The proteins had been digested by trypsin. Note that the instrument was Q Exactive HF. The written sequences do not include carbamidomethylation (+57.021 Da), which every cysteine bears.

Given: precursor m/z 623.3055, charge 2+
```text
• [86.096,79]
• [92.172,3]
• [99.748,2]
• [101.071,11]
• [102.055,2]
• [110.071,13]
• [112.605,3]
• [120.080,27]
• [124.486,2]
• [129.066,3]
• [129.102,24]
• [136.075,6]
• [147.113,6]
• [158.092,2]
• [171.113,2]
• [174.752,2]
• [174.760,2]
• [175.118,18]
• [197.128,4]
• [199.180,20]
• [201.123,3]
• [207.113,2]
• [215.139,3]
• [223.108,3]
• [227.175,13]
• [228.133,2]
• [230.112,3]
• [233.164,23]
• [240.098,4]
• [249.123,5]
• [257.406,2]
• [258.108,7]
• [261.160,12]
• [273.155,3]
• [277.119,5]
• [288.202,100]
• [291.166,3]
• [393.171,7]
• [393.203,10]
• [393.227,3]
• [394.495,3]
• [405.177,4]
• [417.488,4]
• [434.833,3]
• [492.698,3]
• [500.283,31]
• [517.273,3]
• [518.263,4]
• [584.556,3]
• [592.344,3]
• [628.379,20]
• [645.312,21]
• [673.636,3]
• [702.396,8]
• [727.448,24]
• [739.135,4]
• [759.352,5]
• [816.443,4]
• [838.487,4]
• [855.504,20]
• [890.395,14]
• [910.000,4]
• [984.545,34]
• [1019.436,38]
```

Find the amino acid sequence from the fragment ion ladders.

Taking the precursor at m/z 623.3055 with its charge of 2+, we get a neutral mass of 1244.596 Da.

We read the y series from the C-terminus, starting from water plus a proton (19.018):
y1 175.118: +156.100 = R
y 645.312: +470.194 = a gap, left open
y 759.352: +114.040 = N
y 890.395: +131.043 = M
y 1019.436: +129.041 = E
Interval from the last y ion to the full peptide (MH+): 226.17 = perhaps L/I + L/I

Putting the steps together: <gap 226.17>EMN<gap 470.194>R. This is not a full sequence.

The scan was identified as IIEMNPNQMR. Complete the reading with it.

- II: calculated 226.168, observed 226.17
- PNQM: calculated 470.195, observed 470.194
Calculated mass 1244.601 Da; observed 1244.596 Da.

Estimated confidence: 99%
Interpreted peaks: y(1) = 175.12, y(5) = 645.31, y(6) = 759.35, y(7) = 890.40, y(8) = 1019.44, b(2) = 227.18, y(1)-NH3 = 158.09, a(2) = 199.18, imm(L/I) = 86.10, imm(Q) = 101.07, imm(E) = 102.06
Probable co-eluting peptide: IFEQVKPDLR, 2+, precursor 622.85. Ions: b(2) = 261.16, y(2) = 288.20, y(4) = 500.28, b(4) = 518.26, y(5) = 628.38, y(6) = 727.45, y(7) = 855.50, y(8) = 984.55